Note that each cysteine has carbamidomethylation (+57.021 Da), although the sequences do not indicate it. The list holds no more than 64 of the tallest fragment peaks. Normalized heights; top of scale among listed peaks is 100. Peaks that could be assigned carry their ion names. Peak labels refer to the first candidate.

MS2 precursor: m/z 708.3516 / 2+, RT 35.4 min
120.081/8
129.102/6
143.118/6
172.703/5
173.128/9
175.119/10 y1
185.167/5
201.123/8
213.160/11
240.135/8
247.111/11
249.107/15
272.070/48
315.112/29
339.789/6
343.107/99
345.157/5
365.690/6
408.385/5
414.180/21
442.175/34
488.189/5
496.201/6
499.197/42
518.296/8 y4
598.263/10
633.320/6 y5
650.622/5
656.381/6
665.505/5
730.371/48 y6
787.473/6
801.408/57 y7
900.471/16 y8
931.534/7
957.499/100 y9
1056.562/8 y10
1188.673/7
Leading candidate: CGAAVGVAPDTIER
Estimated confidence: very high, 99%
Could also be: none
Modified residues: only the fixed ones
Chemical formula: C58H98N18O21S
Precursor mass error: +0.8 ppm
Bonds covered: 8 of 13
Neutral mass: 1414.689 Da

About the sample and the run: Proteins were subjected to digestion with trypsin. Data were collected with HCD fragmentation on Q Exactive HF.